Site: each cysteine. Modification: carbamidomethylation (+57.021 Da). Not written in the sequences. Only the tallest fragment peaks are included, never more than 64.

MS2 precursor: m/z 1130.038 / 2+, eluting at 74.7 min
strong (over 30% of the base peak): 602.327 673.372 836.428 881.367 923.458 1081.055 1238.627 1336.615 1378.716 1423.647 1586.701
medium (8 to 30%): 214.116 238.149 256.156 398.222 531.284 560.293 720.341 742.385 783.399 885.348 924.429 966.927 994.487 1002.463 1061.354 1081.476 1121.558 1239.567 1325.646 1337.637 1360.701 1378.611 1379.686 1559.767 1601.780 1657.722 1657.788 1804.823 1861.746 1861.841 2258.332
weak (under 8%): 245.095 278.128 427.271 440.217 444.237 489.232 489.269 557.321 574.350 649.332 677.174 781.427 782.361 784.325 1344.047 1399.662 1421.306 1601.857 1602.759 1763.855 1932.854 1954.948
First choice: LAAAAGFAYSPTGSLPGS[+79.9663]PSAASK
Estimated probability: 0.75
Not ruled out: LAAAAGFAYSPTGSLPGSPSAAS[+79.9663]K 0.15; LAAAAGFAYSPTGSLPGSPS[+79.9663]AASK 0.05
The peaks do not settle the modification site.
Neutral mass: 2258.061 Da
Peaks accounted for for the leading candidate: 214.116 is internal AAA | 560.293 is y6 | 602.327 is b7 | 673.372 is b8 | 783.399 is y9-H3PO4 | 784.325 is y8 | 836.428 is b9 | 881.367 is y9 | 923.458 is b10 | 966.927 is y20^2 | 1002.463 is y21^2 | 1081.055 is p-H3PO4^2 | 1081.476 is y11 | 1121.558 is b12 | 1238.627 is y14-H3PO4 | 1239.567 is y13 | 1325.646 is y15-H3PO4 | 1336.615 is y14 | 1360.701 is b15-H2O | 1378.716 is b15 | 1423.647 is y15 | 1559.767 is y17-H3PO4 | 1586.701 is y16 | 1601.780 is b18-H3PO4 | 1657.722 is y17 | 1763.855 is y19-H3PO4 | 1804.823 is y18 | 1861.841 is y19 | 1932.854 is y20

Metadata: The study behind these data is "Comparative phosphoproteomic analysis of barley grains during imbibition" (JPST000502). The sample: organism: Hordeum vulgare; strain: Golden Promise; material: embryo; extract: phosphopeptide enrichment (HAMMOC, titania). Digestion was done with trypsin. The instrument in this experiment was TripleTOF 5600.